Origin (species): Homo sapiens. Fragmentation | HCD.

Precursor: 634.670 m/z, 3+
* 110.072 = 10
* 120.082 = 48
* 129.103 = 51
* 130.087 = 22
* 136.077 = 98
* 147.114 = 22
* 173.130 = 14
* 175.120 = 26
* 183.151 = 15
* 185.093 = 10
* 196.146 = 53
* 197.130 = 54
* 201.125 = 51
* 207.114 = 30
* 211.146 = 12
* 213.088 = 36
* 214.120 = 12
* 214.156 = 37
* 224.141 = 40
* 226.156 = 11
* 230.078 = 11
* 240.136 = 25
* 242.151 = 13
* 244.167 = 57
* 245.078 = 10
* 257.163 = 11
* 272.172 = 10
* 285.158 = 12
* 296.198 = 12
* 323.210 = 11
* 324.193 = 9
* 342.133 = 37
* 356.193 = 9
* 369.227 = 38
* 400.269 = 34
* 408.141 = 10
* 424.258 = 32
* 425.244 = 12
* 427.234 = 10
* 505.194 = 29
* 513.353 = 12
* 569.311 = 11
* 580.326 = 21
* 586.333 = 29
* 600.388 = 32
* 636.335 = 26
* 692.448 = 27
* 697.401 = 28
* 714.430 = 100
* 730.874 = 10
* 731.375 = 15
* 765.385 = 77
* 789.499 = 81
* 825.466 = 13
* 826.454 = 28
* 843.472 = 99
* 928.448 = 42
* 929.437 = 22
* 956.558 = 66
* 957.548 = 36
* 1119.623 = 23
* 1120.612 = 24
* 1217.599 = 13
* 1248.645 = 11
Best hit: QLVTPDEYLENSLRPK (high)
Mods: none | Molecular formula: C84H136N22O28 | Order not shown by the fragments: Q1-L2, V3-T4, P5-E7
Ions assigned:
y1	147.114
y2	244.167
y3	400.269
y4	513.353
y5	600.388
y6	714.430
y7	843.472
y8	956.558
y9	1119.623
y12 2+	730.874
b2	242.151
y1-H2O	129.103
y1-NH3	130.087
y2-H2O	226.156
y6-NH3	697.401
y7-H2O	825.466
y7-NH3	826.454
b2-H2O	224.141
b3-H2O	323.210
b3-NH3	324.193
b4-H2O	424.258
b4-NH3	425.244
b6-H2O	636.335
b7-H2O	765.385
b8-H2O	928.448
b8-NH3	929.437
a2	214.156
internal-VT-CO	173.130
internal-PD-CO	185.093
internal-VT	201.125
internal-PD	213.088
internal-DE	245.078
internal-PDE	342.133
internal-DEY	408.141
internal-PDEY	505.194
immonium Y	136.077
y12 2+ iso1	731.375